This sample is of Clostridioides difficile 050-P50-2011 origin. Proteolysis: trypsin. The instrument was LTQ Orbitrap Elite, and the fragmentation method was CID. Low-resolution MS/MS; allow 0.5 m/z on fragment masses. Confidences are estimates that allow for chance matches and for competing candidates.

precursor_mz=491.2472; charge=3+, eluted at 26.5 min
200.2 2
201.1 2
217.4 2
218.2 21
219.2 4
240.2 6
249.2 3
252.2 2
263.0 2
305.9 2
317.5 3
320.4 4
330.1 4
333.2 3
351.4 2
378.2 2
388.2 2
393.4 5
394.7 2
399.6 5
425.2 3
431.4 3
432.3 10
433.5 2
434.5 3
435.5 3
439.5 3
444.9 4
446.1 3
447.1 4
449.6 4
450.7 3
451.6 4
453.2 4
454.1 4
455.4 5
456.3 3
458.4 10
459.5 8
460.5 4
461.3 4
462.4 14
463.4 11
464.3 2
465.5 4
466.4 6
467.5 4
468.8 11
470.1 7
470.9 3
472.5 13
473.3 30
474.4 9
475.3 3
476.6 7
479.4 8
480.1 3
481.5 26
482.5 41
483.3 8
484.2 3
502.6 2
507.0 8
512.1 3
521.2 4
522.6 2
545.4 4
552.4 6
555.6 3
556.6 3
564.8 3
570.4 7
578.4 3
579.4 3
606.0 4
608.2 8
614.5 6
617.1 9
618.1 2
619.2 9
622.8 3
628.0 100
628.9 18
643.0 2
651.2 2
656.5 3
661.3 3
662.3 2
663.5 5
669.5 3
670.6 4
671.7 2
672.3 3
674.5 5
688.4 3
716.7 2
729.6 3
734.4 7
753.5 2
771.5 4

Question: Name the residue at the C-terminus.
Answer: Lysine, written K.

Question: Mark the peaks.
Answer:
218.2,y2
333.2,y3
432.3,y4
545.4,y5
674.5,y6
617.1,y11^2
240.2,b2
628.0,b11^2
619.2,b11-H2O^2 or b11-NH3^2
433.5,y4 13C

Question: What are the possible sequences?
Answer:
  [-17.0265]-QKEDGKEEIVDAK (confident, 99%)

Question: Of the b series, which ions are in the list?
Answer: b2 and b11.

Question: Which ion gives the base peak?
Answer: The ion observed at m/z 628.0 is b11^2. It represents the first 11 residues (QKEDGKEEIVD), charge 2+.

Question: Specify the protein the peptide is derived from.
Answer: Heat shock protein 90 (htpG, A0AB74R2J0), residues 229 to 241; the same sequence is also encoded elsewhere (other genes: 1).

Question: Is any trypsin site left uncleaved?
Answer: 2, located after K2 and K6.